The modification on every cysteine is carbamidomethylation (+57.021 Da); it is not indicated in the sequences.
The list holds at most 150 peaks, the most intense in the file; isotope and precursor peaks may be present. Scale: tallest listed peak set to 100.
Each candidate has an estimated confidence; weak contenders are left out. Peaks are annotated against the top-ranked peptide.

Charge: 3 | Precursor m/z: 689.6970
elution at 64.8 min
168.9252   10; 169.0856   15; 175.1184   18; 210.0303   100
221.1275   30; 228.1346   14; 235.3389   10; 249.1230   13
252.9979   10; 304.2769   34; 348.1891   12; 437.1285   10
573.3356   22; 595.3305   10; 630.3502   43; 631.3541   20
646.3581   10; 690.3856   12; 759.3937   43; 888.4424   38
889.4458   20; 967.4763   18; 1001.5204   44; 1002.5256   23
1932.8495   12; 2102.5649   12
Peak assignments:
- 175.1184: y1
- 221.1275: a2
- 228.1346: int. VQ
- 249.1230: b2
- 348.1891: int. TFV
- 573.3356: y5
- 630.3502: y6
- 631.3541: y6 M+1
- 759.3937: y7
- 888.4424: y8
- 889.4458: y8 M+1
- 967.4763: b9
- 1001.5204: y9
- 1002.5256: y9 M+1
Possible peptides:
  TFATTFVQAVLEEGGLLDR - 90%
Modified residues: none
Molecular formula: C93H147N23O30
Calculated monoisotopic mass: 2066.0684 Da
Mass error: +0.4 ppm
Intensity explained: 59%
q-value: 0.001
From protein: Uncharacterized protein (TGGT1_243930, S7VN54)
Species: Toxoplasma gondii
Neutral mass: 2066.069 Da
Residues whose order the peaks leave open: T1-F2, A3-A9, G15-D18

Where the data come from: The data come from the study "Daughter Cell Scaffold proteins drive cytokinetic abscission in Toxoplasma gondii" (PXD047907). Species: Toxoplasma gondii GT1. The peptides come from proteins digested with trypsin. Data acquired on Q Exactive.